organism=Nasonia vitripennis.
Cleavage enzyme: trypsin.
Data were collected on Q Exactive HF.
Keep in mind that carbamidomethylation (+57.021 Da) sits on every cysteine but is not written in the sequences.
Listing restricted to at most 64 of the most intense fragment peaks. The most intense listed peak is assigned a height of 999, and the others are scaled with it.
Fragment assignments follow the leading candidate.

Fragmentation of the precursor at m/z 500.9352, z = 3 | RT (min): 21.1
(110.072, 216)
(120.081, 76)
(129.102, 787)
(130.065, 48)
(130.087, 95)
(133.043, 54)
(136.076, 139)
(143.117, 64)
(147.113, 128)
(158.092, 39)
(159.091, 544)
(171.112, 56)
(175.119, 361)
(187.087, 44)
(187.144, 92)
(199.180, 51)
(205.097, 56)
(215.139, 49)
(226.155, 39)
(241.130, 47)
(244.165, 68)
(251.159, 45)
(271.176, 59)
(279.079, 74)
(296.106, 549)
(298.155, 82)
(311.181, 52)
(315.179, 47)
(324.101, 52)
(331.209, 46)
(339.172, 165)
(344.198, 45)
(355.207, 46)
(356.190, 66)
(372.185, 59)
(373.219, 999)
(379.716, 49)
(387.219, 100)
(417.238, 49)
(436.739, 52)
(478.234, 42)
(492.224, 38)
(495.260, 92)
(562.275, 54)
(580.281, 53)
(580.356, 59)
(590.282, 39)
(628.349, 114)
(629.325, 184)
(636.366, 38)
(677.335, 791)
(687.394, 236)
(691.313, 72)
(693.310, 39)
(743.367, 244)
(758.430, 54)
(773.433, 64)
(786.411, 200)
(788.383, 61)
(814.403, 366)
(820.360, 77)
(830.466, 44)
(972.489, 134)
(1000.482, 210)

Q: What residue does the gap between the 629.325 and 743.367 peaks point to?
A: Here the gap is 114.042, a match for asparagine (N) with its residue mass of 114.043.

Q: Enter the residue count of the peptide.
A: Peptide length = 12 residues.

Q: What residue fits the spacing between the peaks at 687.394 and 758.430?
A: That is a gap of 71.036, so it matches alanine (A) (residue mass 71.037).

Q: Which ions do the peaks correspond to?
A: 175.119 is y_1 | 373.219 is y_3 | 251.159 is y_4 2+ | 687.394 is y_5 | 344.198 is y_5 2+ | 758.430 is y_6 | 379.716 is y_6 2+ | 436.739 is y_7 2+ | 629.325 is b_5 | 743.367 is b_6 | 372.185 is b_6 2+ | 814.403 is b_7 | 1000.482 is b_8 | 158.092 is y_1-NH3 | 355.207 is y_3-H2O | 356.190 is y_3-NH3 | 786.411 is a_7 | 972.489 is a_8 | 495.260 is precursor-NH3 3+ | 226.155 is int. KP | 315.179 is int. WK | 159.091 is imm. W

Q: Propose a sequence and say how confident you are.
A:
  LRETENAWKPTR: firm, 99%